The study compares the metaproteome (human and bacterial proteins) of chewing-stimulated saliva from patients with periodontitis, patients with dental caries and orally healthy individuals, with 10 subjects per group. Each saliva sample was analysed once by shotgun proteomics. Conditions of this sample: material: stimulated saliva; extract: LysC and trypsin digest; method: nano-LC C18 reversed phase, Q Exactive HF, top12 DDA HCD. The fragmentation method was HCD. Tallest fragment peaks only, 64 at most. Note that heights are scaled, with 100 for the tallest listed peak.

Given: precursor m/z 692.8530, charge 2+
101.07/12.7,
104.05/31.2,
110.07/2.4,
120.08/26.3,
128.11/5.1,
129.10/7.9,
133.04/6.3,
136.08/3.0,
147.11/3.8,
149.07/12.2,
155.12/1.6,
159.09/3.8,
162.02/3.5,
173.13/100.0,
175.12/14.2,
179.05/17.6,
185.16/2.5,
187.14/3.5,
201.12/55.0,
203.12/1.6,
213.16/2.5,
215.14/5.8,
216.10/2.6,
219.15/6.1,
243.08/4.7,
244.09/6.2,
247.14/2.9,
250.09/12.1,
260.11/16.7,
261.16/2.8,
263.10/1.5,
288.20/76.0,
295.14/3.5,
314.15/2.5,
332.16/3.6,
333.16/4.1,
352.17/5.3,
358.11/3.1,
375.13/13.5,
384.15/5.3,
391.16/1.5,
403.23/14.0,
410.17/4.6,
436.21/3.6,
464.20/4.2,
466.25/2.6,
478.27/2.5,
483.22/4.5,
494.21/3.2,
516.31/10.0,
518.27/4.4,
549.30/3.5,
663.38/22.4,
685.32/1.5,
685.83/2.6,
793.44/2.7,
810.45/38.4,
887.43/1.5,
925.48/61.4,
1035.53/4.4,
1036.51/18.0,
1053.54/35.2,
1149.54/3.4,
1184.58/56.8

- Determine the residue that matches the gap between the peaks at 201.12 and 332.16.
  The spacing comes out at 131.04. That corresponds to methionine (M), residue mass 131.04.

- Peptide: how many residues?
  Length: 11 residues.

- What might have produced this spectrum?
  * TVMQDFFIDLR, probability 99%

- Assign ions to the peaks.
  101.07: imm(Q), 104.05: imm(M), 120.08: imm(F), 173.13: a2, 175.12: y1, 201.12: b2, 216.10: int QD-28, 244.09: int QD, 260.11: int MQ, 261.16: int FI, 263.10: int DF, 288.20: y2, 295.14: int FF, 314.15: b3-18, 332.16: b3, 375.13: int MQD, 391.16: int QDF, 403.23: y3, 410.17: int DFF, 516.31: y4, 518.27: y8-18^2+, 663.38: y5, 810.45: y6, 925.48: y7, 1035.53: y8-18, 1036.51: y8-17, 1053.54: y8, 1184.58: y9

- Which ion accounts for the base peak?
  m/z 173.13 is labelled a2, which refers to the first 2 residues (TV), charge 1+, minus CO.